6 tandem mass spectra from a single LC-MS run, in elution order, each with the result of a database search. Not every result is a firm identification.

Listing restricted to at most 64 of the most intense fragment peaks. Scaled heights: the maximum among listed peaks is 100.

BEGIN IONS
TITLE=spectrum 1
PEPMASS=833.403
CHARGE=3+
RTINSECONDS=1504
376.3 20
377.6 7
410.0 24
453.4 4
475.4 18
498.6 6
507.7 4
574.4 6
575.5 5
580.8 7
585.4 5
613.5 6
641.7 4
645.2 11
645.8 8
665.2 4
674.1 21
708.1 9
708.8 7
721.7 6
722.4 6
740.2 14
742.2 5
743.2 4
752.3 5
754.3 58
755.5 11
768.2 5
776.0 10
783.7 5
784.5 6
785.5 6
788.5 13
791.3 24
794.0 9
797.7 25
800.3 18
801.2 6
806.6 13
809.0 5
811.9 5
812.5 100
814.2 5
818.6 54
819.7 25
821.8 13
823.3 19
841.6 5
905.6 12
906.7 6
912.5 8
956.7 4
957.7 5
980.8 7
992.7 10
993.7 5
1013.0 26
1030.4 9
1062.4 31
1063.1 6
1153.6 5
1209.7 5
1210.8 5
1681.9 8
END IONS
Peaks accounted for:
- 376.3: y1 +K(+229.16)
- 475.4: y2 +V
- 574.4: y3 +V
- 721.7: y4 +M(+15.99)
- 818.6: y5 +P
- 410.0: y5^2
- 905.6: y6 +S
- 453.4: y6^2
- 992.7: y7 +S
- 1209.7: y9 +GC(+57.02)
- 580.8: b8^2
- 645.2: b9^2 +E
- 674.1: b10^2 +G
- 754.3: b11^2 +C(+57.02)
- 797.7: b12^2 +S
- 1062.4: b17^2
- 788.5: b12-H2O^2
- 819.7: y5 isotope
- 906.7: y6 isotope
- 993.7: y7 isotope
- 1210.8: y9 isotope
Possible identities:
#1 (+229.16)-AMHQAQTM(+31.99)EGC(+57.02)SSPM(+15.99)VVK(+229.16) (50%)
#2 (+229.16)-AM(+31.99)HQAQTMEGC(+57.02)SSPM(+15.99)VVK(+229.16) (35%)
#3 something unlisted (15%)

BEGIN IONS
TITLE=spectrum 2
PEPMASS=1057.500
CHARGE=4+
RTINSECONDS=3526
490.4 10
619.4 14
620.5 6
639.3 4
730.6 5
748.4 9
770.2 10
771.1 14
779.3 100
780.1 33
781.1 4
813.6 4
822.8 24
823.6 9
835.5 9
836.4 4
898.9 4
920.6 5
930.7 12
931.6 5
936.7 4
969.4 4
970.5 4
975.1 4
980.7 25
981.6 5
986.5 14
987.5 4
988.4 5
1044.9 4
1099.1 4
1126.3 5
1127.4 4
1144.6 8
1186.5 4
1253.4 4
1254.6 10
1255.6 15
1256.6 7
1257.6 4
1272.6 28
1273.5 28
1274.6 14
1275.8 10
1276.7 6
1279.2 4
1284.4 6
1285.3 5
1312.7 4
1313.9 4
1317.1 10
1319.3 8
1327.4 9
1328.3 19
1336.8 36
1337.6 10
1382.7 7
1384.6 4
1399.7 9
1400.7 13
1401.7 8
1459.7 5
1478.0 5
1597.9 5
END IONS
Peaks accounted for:
- 490.4: y2 +NK(+229.16)
- 619.4: y3 +E
- 748.4: y4 +E
- 835.5: y5 +S
- 936.7: y6 +T
- 1275.8: y9 +PEL
- 1459.7: y11 +PS
- 779.3: y12^2 +P
- 822.8: y13^2 +S
- 980.7: y16^2 +TSQ
- 986.5: b9
- 1144.6: b11 +GT
- 1272.6: b12 +Q
- 1384.6: b26^2
- 969.4: b9-NH3
- 1254.6: b12-H2O
- 1255.6: b12-NH3
- 1327.4: b25-H2O^2
- 620.5: y3 isotope
- 836.4: y5 isotope
- 987.5: b9 isotope
- 1256.6: b12-NH3 isotope
- 1273.5: b12 isotope
- 1276.7: y9 isotope
Possible identities:
#1 NVQQDNSEAGTQPQVQTDAQQTSQSPPSPELTSEENK(+229.16) (90%)

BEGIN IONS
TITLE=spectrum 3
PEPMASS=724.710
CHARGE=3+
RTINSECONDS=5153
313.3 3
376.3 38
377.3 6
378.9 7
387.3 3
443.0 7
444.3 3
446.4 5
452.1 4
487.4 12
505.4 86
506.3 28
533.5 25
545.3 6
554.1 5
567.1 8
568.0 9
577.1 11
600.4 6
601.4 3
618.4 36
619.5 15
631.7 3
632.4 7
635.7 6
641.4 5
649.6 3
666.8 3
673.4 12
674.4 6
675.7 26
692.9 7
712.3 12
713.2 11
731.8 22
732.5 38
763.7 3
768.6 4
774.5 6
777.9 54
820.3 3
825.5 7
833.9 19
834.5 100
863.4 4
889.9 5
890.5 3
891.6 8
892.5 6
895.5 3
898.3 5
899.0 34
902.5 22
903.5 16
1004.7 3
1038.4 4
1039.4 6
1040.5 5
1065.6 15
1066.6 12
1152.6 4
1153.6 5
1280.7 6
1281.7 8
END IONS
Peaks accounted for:
- 376.3: y1 +K(+229.16)
- 505.4: y2 +E
- 618.4: y3 +I
- 891.6: y5 +C(+57.02)L
- 554.1: y7^2 +SQ
- 545.3: b3 +(+229.16)-DEA
- 673.4: b4 +Q
- 774.5: b5 +T
- 902.5: b6 +Q
- 1065.6: b7 +Y
- 533.5: b7^2
- 1152.6: b8 +S
- 577.1: b8^2
- 1280.7: b9 +Q
- 833.9: b12^2 +C(+57.02)LI
- 487.4: y2-H2O
- 600.4: y3-H2O
- 568.0: b8-H2O^2
- 377.3: y1 isotope
- 506.3: y2 isotope
- 601.4: y3-H2O isotope
- 619.5: y3 isotope
- 674.4: b4 isotope
- 903.5: b6 isotope
- 1066.6: b7 isotope
Possible identities:
#1 (+229.16)-DEAQTQYSQC(+57.02)LIEK(+229.16) selected as M+1 (60%)
#2 (+229.16)-DEAQTQ(+0.98)YSQC(+57.02)LIEK(+229.16) (20%)
#3 (+229.16)-DEAQTQYSQ(+0.98)C(+57.02)LIEK(+229.16) (15%)

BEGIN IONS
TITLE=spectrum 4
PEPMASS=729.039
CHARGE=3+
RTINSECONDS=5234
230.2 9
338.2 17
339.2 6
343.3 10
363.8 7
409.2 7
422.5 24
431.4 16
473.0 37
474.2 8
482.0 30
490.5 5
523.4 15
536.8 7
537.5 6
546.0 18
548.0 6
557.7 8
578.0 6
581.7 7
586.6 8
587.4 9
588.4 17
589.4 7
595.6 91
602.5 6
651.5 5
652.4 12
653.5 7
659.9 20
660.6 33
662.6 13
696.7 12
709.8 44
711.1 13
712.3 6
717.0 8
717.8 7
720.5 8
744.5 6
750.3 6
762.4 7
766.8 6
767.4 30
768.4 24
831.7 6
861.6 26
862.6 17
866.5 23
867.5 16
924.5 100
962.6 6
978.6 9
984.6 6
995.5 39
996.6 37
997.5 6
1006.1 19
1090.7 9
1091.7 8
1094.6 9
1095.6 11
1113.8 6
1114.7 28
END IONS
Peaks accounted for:
- 338.2: y2 +YR
- 409.2: y3 +A
- 523.4: y4 +N
- 652.4: y5 +E
- 767.4: y6 +D
- 866.5: y7 +V
- 995.5: y8 +E
- 1094.6: y9 +V
- 548.0: y9^2
- 662.6: y11^2 +TQ
- 588.4: b4
- 762.4: b6 +SS
- 861.6: b7 +V
- 431.4: b7^2
- 962.6: b8 +T
- 482.0: b8^2
- 1090.7: b9 +Q
- 546.0: b9^2
- 595.6: b10^2 +V
- 659.9: b11^2 +E
- 709.8: b12^2 +V
- 831.7: b14^2 +DE
- 750.3: y6-NH3
- 978.6: y8-NH3
- 744.5: b6-H2O
- 586.6: b10-H2O^2
- 589.4: b4 isotope
- 862.6: b7 isotope
- 867.5: y7 isotope
Possible identities:
#1 (+229.16)-ASTVSSVTQVEVDENAYR selected as M+1 (98%)

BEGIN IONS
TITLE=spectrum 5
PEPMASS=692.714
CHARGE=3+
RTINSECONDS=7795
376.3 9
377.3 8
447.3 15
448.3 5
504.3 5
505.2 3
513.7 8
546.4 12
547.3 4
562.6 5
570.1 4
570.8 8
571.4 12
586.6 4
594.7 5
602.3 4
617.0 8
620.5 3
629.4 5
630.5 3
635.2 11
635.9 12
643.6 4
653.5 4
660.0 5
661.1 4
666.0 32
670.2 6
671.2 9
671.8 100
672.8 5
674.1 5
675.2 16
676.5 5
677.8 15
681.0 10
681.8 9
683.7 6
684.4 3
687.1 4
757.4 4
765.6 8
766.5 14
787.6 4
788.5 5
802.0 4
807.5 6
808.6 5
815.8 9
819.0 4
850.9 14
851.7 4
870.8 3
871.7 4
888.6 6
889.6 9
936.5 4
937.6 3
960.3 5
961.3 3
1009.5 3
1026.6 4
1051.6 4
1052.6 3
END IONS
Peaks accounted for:
- 376.3: y1 +K(+229.16)
- 447.3: y2 +A
- 546.4: y3 +V
- 807.5: y5 +NM(+15.99)
- 936.5: y6 +E
- 1051.6: y7 +N(+0.98)
- 802.0: y12^2
- 787.6: b5
- 888.6: b6 +T
- 570.8: b8^2 +HN(+0.98)
- 635.2: b9^2 +E
- 815.8: b12^2 +NM(+15.99)V
- 676.5: y4-NH3
- 850.9: b13^2 or y13^2
- 448.3: y2 isotope
- 547.3: y3 isotope
- 1052.6: y7 isotope
Possible identities:
#1 (+229.16)-FPSLLTHN(+0.98)ENM(+15.99)VAK(+229.16) (60%)
#2 (+229.16)-FPSLLTHNEN(+0.98)M(+15.99)VAK(+229.16) (10%)
#3 something unlisted (30%)

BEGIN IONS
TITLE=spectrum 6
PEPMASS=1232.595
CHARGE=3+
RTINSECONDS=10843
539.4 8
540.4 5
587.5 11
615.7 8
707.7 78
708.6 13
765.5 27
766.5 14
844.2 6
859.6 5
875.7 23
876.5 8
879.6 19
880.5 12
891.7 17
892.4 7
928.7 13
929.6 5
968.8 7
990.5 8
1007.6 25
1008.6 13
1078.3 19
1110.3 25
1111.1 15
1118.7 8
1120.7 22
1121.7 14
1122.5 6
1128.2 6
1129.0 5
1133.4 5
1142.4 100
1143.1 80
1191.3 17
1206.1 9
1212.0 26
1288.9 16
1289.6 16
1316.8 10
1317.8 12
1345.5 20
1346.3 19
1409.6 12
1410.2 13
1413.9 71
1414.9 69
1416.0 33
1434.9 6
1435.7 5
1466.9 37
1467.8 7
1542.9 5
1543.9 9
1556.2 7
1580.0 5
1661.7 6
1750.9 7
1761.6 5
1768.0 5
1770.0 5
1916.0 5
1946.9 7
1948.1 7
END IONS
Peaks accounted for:
- 539.4: y2 +YK(+229.16)
- 765.5: y4 +PE
- 879.6: y5 +N
- 1007.6: y6 +Q
- 1120.7: y7 +I
- 1316.8: y9 +PV
- 1413.9: y10 +P
- 707.7: y10^2
- 1542.9: y11 +E
- 1946.9: y14 +GEW(+31.99)
- 587.5: b1 +(+229.16)-K(+229.16)
- 928.7: b4 +PED
- 615.7: b6^2 +WD
- 875.7: b10^2
- 968.8: b12^2 +GE
- 1142.4: b14^2 +W(+31.99)E
- 1288.9: b17^2 +PPV
- 1345.5: b18^2 +I
- 1409.6: b19^2 +Q
- 990.5: y6-NH3
- 766.5: y4 isotope
- 880.5: y5 isotope
- 929.6: b4 isotope
- 1008.6: y6 isotope
- 1121.7: y7 isotope
- 1414.9: y10 isotope
- 1948.1: y14 isotope
Possible identities:
#1 (+229.16)-K(+229.16)PEDWDEEM(+15.99)DGEW(+31.99)EPPVIQNPEYK(+229.16) (80%)
#2 (+229.16)-K(+229.16)PEDW(+31.99)DEEM(+15.99)DGEWEPPVIQNPEYK(+229.16) (10%)
#3 something unlisted (10%)

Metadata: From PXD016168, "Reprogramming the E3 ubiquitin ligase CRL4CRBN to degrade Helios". This one is from Homo sapiens. Experimental condition: run type: fraction series; strain: Jurkat; material: cells; health: T-cell acute lymphoblastic leukemia cell line; time: 4 hours; tmt channels: vehicle (DMSO) x3, ALV1 1 µM, ALV2 1 µM; fraction: 13. For digestion, trypsin was used. Run on Orbitrap Fusion Lumos, fragmented with CID. Low-resolution MS/MS; allow 0.5 m/z on fragment masses.